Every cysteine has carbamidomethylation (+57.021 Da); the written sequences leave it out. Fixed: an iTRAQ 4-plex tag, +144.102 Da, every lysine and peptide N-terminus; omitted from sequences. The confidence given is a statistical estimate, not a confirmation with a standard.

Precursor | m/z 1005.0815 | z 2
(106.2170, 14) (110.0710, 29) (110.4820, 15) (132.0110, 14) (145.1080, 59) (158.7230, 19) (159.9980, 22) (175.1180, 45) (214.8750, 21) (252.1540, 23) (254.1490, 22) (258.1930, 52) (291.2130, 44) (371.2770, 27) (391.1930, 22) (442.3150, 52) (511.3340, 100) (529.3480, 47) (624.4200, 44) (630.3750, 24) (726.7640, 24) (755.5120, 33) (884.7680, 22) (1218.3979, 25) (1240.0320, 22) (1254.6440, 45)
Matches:
#1 IIASILHLGSVEIQSER, probability 0.90
Modifications: only the fixed ones
Calculated monoisotopic mass: 2008.1439 Da
Precursor error: +2.3 ppm
Matched intensity: 64%
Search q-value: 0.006
Protein match: Unconventional myosin-Vb (Myo5b, P21271)
Residues: 328-344
Measured neutral mass: 2008.148 Da
Order not shown by the fragments: H7-Q14, S15-E16
Assigned peaks:
511.3340,b_4-H2O
145.1080,intact tag
258.1930,b_1
442.3150,b_3
529.3480,b_4
175.1180,y_1
1254.6440,y_11
624.4200,b_5-H2O
755.5120,b_6
110.0710,immonium H
371.2770,b_2
391.1930,y_3

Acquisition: Sample origin: Mus musculus. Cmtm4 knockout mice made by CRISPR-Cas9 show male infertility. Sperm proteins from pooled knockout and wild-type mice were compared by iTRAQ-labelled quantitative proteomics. Experimental condition: material: sperm; itraq mix: Cmtm4 knockout and wild type. Proteins were cut into peptides with trypsin. For these measurements the instrument was Q Exactive.